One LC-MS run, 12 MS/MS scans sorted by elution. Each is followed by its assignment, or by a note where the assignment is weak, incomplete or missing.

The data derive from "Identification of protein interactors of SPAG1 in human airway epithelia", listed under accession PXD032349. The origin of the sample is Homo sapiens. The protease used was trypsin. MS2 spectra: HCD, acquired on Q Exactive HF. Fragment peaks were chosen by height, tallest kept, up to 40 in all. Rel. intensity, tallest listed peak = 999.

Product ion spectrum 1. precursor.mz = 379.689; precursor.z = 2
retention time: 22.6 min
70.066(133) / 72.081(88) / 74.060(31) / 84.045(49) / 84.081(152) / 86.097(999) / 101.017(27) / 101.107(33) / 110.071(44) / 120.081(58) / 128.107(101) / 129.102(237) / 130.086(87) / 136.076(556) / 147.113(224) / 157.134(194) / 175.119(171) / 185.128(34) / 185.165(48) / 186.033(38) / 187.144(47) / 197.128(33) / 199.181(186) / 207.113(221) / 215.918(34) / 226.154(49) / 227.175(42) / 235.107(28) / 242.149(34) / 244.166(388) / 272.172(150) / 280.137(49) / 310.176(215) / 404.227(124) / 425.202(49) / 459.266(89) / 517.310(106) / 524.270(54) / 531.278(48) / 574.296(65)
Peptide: unassigned
Precursor neutral mass: 757.363 Da

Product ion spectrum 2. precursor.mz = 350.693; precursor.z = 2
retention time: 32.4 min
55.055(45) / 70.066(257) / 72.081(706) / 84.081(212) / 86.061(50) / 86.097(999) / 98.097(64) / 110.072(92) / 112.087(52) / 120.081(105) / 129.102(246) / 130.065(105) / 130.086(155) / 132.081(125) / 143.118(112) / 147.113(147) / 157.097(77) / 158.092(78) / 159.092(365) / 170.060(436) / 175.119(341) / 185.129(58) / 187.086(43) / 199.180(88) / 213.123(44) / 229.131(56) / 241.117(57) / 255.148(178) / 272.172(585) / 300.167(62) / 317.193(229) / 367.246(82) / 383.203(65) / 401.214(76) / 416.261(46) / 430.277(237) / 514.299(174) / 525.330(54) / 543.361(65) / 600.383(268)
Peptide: no reliable match
Precursor neutral mass: 699.371 Da

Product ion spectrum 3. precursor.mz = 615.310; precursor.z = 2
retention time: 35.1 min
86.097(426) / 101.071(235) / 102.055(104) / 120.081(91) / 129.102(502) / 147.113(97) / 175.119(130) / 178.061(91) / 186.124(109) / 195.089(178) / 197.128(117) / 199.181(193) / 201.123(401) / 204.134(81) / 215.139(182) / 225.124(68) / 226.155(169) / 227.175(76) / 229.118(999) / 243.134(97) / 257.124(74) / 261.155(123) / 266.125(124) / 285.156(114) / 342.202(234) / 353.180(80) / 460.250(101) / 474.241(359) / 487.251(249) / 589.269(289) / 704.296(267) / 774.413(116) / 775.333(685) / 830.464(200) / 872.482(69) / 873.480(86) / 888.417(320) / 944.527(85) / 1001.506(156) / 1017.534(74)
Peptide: unknown
Precursor neutral mass: 1228.605 Da

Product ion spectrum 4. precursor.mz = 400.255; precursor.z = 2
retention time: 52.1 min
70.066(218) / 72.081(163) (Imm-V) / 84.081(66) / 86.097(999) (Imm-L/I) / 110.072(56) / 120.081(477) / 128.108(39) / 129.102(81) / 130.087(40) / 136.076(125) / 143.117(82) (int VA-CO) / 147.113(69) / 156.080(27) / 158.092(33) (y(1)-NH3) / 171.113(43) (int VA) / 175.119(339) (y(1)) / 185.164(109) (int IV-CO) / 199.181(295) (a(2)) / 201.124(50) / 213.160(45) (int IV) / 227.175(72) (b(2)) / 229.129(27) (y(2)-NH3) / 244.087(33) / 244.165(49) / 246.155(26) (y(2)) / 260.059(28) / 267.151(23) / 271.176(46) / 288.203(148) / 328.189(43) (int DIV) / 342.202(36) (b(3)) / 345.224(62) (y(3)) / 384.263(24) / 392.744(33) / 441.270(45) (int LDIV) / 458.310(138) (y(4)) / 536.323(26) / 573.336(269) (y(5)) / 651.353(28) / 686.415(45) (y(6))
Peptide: LLDIVAR (0.95)
Theoretical neutral mass: 798.4963 Da; Share of listed intensity explained: 63%; Cleavages seen: 6 of 6; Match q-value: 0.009; Precursor neutral mass: 798.495 Da; Order not shown by the fragments: none

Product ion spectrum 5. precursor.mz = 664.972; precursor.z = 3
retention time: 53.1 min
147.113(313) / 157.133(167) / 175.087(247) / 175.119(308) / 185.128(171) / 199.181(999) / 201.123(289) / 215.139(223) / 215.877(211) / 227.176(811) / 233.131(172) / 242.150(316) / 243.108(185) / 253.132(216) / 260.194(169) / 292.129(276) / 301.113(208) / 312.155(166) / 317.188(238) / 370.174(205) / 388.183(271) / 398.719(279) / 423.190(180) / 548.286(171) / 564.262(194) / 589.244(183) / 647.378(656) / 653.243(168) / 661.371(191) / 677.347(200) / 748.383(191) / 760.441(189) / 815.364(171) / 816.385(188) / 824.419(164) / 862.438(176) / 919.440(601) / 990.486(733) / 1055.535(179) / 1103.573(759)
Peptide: no peptide assigned
Precursor neutral mass: 1991.894 Da

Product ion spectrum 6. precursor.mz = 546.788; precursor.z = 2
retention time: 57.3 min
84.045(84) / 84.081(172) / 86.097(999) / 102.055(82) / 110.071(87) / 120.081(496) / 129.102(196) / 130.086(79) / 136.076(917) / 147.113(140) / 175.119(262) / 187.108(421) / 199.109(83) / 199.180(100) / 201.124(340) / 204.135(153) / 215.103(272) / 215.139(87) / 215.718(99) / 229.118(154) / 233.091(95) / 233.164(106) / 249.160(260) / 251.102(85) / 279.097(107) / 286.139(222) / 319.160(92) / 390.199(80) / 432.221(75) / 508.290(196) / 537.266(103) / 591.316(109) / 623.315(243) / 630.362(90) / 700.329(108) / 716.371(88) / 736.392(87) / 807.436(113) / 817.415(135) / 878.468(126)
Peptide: none found
Precursor neutral mass: 1091.561 Da

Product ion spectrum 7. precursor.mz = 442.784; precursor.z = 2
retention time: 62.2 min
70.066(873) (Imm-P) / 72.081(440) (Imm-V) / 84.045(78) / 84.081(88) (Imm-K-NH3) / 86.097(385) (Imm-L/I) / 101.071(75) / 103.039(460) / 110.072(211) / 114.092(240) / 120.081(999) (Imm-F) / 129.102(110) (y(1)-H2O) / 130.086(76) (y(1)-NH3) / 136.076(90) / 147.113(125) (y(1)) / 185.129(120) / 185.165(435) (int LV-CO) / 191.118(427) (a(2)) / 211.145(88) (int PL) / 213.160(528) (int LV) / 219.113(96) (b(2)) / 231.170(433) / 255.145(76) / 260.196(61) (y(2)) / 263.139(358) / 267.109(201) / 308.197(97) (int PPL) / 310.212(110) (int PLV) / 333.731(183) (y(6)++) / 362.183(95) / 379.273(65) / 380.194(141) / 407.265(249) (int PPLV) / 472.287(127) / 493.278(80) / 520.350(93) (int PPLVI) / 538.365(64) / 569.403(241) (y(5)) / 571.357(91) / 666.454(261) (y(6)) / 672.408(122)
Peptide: FAPPLVIK (0.55)
Precursor neutral mass: 883.553 Da

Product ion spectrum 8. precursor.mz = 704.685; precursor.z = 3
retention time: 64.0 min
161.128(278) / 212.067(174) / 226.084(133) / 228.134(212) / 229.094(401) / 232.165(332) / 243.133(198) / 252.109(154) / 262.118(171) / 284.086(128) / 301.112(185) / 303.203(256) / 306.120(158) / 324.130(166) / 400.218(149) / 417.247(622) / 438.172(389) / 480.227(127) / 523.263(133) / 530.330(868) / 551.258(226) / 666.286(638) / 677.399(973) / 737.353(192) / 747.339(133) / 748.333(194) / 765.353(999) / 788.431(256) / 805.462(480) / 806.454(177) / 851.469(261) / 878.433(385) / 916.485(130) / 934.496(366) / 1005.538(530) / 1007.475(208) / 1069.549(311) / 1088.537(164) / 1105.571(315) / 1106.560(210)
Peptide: unassigned
Precursor neutral mass: 2111.033 Da

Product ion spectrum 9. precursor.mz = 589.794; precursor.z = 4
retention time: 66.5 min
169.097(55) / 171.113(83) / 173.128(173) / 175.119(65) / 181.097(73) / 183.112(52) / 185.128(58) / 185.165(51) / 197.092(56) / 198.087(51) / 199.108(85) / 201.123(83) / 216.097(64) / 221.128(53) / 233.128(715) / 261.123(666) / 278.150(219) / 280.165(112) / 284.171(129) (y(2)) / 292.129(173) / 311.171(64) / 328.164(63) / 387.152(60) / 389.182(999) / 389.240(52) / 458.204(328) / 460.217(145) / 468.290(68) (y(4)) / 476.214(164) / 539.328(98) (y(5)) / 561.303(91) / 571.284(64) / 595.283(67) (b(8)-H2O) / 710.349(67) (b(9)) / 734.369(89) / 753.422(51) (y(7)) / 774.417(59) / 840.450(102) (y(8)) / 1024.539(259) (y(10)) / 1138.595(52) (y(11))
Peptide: GGPGSAVSPYPTFNPSSDVAALHK (0.90)
Theoretical neutral mass: 2355.1495 Da; Share of listed intensity explained: 15%; Cleavages seen: 8 of 23; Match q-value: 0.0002; Precursor neutral mass: 2355.147 Da; Order not shown by the fragments: G1-P9, Y10-F13, P15-S16, D18-V19, A21-L22, H23-K24

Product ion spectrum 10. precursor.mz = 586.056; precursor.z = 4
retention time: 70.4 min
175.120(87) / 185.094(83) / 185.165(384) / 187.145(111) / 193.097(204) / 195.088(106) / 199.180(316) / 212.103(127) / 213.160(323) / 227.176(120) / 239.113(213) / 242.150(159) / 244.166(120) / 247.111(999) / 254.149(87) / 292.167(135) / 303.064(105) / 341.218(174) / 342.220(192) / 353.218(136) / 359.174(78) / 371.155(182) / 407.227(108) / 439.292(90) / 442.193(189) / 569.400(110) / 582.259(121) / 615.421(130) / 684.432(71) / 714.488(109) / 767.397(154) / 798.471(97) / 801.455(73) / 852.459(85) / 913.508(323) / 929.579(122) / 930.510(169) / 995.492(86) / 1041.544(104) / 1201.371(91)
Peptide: unidentified
Precursor neutral mass: 2340.195 Da

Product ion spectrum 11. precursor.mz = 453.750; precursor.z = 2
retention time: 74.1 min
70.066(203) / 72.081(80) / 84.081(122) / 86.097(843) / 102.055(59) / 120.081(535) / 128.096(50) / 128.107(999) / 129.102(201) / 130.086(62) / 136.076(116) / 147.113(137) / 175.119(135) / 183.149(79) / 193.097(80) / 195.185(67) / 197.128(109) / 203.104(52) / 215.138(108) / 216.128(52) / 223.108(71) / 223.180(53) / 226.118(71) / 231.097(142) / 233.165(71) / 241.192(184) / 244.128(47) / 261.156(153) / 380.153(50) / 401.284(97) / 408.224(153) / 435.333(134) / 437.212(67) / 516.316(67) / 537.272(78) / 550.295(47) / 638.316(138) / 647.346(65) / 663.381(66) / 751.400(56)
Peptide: unknown
Precursor neutral mass: 905.485 Da

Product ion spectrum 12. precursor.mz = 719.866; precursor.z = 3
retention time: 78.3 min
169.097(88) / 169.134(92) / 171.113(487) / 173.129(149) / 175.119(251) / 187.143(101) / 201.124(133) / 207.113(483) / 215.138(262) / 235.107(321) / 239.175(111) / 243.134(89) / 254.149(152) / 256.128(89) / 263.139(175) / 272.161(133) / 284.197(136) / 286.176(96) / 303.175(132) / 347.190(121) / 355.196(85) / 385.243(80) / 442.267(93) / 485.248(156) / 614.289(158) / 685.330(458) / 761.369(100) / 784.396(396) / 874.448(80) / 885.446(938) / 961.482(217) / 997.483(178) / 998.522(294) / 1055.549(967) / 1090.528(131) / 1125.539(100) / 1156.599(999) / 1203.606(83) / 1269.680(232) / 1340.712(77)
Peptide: unassigned
Precursor neutral mass: 2156.576 Da
Several fragments fit a peptide of similar m/z: VALTGLTVAEYFR/2 at m/z 720.40, with 171.113: b(2), 175.119: y(1), 284.197: b(3), 385.243: b(4), 442.267: b(5), 485.248: y(3), 614.289: y(4), 685.330: y(5), 784.396: y(6), 885.446: y(7), 1055.549: y(9), 1156.599: y(10), 1269.680: y(11), 1340.712: y(12)